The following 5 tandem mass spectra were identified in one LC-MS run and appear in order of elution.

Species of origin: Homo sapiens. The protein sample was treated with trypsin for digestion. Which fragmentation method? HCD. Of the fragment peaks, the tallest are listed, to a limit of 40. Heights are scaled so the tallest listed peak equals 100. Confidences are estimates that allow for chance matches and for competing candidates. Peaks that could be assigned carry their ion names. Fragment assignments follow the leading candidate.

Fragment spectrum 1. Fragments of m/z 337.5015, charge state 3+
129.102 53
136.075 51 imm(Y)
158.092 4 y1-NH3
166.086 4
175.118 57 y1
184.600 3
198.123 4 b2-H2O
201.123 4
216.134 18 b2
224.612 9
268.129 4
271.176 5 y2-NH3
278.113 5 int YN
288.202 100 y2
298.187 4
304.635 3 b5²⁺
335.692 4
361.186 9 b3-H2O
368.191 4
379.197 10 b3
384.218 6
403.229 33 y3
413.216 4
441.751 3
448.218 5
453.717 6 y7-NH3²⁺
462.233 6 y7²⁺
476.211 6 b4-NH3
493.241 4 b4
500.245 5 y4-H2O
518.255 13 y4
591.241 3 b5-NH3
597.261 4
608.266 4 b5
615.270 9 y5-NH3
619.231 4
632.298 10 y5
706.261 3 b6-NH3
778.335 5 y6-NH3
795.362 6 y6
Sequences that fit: {"SKYNDDIR": "confident, 99%"}
Protein match: Mitochondrial fission 1 protein (FIS1, Q9Y3D6)
Order not fixed by the main ion series: none

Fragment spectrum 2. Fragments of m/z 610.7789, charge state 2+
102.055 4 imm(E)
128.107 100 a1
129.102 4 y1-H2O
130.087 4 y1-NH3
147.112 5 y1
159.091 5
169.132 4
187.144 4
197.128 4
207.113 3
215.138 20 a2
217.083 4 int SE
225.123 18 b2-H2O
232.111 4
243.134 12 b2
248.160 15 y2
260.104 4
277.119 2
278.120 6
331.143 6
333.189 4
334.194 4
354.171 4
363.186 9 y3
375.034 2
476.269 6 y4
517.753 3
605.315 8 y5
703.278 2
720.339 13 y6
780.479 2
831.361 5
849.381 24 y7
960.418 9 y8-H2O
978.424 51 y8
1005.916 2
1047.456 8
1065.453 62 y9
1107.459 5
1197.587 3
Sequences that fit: {"(ac)-ISEEDELDTK": "confident, 99%"}
Protein match: Astrocytic phosphoprotein PEA-15 (PEA15, Q15121)
Order not fixed by the main ion series: none

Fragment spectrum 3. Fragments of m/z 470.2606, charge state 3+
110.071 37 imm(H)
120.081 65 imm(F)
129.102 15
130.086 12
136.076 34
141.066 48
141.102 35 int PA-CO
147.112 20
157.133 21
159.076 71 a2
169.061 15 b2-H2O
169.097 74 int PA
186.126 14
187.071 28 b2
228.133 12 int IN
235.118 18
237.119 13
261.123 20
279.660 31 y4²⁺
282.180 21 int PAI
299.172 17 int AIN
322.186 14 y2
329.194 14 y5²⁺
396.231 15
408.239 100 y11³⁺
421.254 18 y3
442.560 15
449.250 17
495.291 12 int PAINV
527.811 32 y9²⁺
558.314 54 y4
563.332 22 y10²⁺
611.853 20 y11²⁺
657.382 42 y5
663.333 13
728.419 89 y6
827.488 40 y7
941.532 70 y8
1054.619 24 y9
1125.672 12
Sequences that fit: {"(ac)-GSPAINVAVHVFR": "confident, 99%"}
Protein match: Transthyretin (TTR, P02766)
Order not fixed by the main ion series: G1-S2, F12-R13

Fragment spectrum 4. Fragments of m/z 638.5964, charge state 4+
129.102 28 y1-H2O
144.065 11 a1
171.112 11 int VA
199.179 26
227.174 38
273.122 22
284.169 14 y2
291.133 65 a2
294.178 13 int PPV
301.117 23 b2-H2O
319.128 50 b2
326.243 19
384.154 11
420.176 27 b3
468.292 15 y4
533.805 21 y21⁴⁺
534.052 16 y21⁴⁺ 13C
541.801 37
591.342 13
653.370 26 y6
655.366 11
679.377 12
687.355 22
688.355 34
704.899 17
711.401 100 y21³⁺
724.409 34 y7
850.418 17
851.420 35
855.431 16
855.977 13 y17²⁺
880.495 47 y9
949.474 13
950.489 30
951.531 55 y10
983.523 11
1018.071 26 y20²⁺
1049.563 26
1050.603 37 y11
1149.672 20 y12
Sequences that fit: {"(ac)-EFTPPVQAAYQKVVAGVANALAHK": "confident, 99%"}
Protein match: Hemoglobin subunit beta (HBB, P68871)
Order not fixed by the main ion series: E1-F2, P5-Q7, A8-K12, G16-V17, N19-A20, L21-A22, H23-K24

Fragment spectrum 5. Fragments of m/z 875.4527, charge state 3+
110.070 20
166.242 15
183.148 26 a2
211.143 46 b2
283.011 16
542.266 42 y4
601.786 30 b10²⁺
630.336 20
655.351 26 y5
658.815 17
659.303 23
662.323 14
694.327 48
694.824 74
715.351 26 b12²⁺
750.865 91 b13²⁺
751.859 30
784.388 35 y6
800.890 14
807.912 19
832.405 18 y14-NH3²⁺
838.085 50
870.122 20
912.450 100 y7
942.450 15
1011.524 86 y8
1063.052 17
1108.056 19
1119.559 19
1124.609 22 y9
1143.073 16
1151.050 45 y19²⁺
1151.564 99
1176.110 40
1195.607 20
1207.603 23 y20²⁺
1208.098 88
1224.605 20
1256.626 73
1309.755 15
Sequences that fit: {"IPLSEM(ox)TREEINALVQELGFYR": "probable, 90%"}
Protein match: Selenoprotein M (SELENOM, Q8WWX9)
Order not fixed by the main ion series: I1-P2, S4-E10, I11-N12, G19-R22